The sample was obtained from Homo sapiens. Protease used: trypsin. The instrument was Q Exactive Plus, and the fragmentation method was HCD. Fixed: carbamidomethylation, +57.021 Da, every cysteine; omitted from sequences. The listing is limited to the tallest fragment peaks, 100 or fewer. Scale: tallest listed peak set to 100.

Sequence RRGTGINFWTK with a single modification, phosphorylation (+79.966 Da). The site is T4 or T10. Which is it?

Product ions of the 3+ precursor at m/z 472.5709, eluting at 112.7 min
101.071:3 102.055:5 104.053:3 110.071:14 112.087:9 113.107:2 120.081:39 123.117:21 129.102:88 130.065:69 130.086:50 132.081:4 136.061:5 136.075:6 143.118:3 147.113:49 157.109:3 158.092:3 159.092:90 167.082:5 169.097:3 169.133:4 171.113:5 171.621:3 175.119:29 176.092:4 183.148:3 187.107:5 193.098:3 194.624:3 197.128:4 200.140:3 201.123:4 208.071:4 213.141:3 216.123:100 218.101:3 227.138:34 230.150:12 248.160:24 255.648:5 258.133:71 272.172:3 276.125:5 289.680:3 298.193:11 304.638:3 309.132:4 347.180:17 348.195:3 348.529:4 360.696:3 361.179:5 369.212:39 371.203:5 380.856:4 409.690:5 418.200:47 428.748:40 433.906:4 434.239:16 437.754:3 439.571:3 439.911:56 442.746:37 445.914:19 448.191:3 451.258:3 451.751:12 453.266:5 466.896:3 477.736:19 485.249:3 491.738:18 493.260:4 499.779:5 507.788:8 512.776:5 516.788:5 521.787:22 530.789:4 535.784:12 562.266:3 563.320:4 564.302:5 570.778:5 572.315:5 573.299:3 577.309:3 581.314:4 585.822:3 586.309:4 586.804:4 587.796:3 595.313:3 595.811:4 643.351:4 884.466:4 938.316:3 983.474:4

Site: T4. Peptide: RRGT(ph)GINFWTK. When tested against y2 at 248.160, b7++ at 418.200 and b8++ at 491.738, the placement at T4 holds and the placement at T10 does not.

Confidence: 0.99
Matched peaks:
112.09  immonium R-NH3
120.08  immonium F
129.10  y1-H2O
130.09  y1-NH3
143.12  GI-CO internal
147.11  y1
157.11  b2++
159.09  immonium W
171.11  GI internal
227.14  b4-H3PO4++
230.15  y2-H2O
248.16  y2
255.65  b5-H3PO4++
276.13  b4++
304.64  b5++
361.18  b6++
369.21  b7-H3PO4++
409.69  b7-NH3++
418.20  b7++
434.24  y3
439.91  precursor-H3PO4+++
442.75  b8-H3PO4++
453.27  b4-H3PO4
466.90  precursor-NH3+++
491.74  b8++
535.78  b9-H3PO4++
581.31  y4
586.31  b10-H3PO4++